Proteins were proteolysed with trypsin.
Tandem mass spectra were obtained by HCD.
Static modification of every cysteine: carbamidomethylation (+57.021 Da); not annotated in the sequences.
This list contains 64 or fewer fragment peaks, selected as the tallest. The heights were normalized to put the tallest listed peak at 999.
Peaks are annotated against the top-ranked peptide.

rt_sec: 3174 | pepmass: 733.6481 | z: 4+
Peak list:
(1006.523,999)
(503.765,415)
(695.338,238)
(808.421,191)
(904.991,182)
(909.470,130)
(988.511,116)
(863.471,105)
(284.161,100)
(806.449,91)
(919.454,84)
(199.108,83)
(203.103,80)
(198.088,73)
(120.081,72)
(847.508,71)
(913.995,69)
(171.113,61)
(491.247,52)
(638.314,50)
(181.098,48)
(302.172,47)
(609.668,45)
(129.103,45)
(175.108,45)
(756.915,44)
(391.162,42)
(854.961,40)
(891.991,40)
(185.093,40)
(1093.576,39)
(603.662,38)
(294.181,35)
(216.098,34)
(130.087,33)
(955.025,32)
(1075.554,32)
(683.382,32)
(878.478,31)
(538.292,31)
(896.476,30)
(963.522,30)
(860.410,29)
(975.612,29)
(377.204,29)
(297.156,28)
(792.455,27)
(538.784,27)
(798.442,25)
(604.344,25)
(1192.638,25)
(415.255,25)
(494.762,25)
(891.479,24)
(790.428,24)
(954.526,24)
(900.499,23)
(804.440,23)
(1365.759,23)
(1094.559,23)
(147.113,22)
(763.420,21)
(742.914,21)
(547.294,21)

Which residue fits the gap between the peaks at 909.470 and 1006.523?
The gap comes to 97.053. The residue that fits is proline (P), residue mass 97.053.

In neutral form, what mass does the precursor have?
2930.563 Da, found by subtracting 1.00728 from the m/z and multiplying the difference by 4.

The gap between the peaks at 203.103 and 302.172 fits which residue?
The gap equals 99.069 and corresponds to valine (V), which has a residue mass of 99.068.

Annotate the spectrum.
147.11 is y1 +K | 377.20 is y3 +TE | 491.25 is y4 +N | 638.31 is y5 +F | 695.34 is y6 +G | 808.42 is y7 +I | 909.47 is y8 +T | 1006.52 is y9 +P | 503.77 is y9^2 | 203.10 is b2 +TT | 302.17 is b3 +V | 415.26 is b4 +L | 847.51 is b7 +YRL | 1365.76 is b11 | 683.38 is b11^2 | 756.92 is b12^2 +F | 806.45 is b13^2 +V | 863.47 is b14^2 +N | 914.00 is b15^2 +T | 609.67 is b15^3 | 963.52 is b16^2 +V | 129.10 is y1-18 | 130.09 is y1-17 | 988.51 is y9-18 | 494.76 is y9-18^2 | 185.09 is b2-18 | 284.16 is b3-18 | 854.96 is b14-17^2 | 904.99 is b15-18^2 | 954.53 is b16-18^2 | 955.03 is b16-17^2 | 175.11 is a2 | 171.11 is int(IG) | 181.10 is int(PT-18) | 198.09 is int(NT-18) | 199.11 is int(PT) | 216.10 is int(NT) | 391.16 is int(FNE) | 120.08 is imm. F

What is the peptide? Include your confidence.
TTVLYRLKFNEFVNTVPTIGFNTEK - 0.99